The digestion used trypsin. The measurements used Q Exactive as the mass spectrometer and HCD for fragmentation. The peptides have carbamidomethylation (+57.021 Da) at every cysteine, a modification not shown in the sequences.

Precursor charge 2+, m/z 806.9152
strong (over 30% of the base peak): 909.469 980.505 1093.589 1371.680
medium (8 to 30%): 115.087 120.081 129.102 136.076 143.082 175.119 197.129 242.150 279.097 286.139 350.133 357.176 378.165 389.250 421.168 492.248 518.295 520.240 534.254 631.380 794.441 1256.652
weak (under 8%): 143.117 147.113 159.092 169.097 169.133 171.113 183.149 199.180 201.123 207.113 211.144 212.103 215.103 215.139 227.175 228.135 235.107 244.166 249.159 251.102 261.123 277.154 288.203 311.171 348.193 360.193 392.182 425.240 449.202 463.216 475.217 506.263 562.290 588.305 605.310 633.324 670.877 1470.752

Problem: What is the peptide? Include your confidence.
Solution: AAVDYIADYIETIR
Probability: 99%
Could also be: none

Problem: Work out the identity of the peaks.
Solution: a2 115.09, imm(Y) 136.08, b2 143.08, internal AV-CO 143.12, internal AV 171.11, y1 175.12, internal TI-H2O 197.13, internal VD 215.10, internal TI 215.14, b3 242.15, internal YI-CO 249.16, internal DY-CO 251.10, internal YI 277.15, internal DY 279.10, internal AVD 286.14, y2 288.20, internal YIA 348.19, internal ADY 350.13, b4 357.18, internal VDY 378.17, y3 389.25, internal DYI 392.18, internal AVDY 449.20, internal DYIA 463.22, a5 492.25, y4 518.30, b5 520.24, y5 631.38, b6 633.32, y6 794.44, y7 909.47, y8 980.51, y9 1093.59, y10 1256.65, y11 1371.68, y12 1470.75

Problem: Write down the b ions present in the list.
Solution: b2, b3, b4, b5 and b6.

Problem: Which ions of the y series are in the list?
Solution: y1, y2, y3, y4, y5, y6, y7, y8, y9, y10, y11 and y12.

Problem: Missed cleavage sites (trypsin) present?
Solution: No missed sites.

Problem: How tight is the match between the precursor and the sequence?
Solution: Calculated m/z: 806.9145; error: +0.9 ppm.